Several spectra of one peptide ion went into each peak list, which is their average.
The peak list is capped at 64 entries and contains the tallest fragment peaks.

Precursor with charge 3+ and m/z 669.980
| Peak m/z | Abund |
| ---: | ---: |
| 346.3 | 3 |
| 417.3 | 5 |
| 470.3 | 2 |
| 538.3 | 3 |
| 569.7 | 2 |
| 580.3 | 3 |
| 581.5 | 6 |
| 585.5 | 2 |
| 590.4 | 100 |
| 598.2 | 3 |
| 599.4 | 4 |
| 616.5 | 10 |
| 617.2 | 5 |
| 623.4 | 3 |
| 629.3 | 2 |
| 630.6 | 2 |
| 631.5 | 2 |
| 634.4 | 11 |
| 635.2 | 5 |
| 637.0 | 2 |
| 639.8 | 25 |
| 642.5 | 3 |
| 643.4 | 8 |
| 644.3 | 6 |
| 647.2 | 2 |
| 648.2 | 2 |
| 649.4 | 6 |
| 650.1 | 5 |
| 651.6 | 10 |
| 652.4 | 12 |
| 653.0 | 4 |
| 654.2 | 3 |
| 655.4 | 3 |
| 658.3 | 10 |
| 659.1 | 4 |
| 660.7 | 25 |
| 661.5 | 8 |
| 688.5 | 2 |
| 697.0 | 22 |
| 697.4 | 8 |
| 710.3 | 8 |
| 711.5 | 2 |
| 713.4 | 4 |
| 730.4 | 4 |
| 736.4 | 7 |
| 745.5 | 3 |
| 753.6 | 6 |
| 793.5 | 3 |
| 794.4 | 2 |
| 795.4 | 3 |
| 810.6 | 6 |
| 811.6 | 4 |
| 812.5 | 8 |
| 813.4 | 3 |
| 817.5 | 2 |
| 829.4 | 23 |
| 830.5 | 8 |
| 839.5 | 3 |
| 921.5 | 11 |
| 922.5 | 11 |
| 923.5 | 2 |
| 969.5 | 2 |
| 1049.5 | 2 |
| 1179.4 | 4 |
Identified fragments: 538.3: y4, 710.3: y6, 1179.4: y10, 590.4: y10^2, 639.8: y11^2, 697.0: y12^2, 810.6: y14^2, 616.5: b6, 730.4: b7, 829.4: b8, 817.5: b15^2, 812.5: b8-17, 813.4: b8-17 isotope, 830.5: b8 isotope
Potential peptides:
1. STSLNINVPNEEGDYAER (0.99)
Mods: none; Molecular formula: C83H130N24O34; Calculated monoisotopic mass: 2006.9181 Da; From protein: Adenylyl cyclase-associated protein (cap1, P36621); Residues: 510-527; Taxon: Schizosaccharomyces pombe

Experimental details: The sample was prepared from Schizosaccharomyces pombe. The spectra were recorded with CID fragmentation. MS2 resolution: low (0.5 m/z tolerance).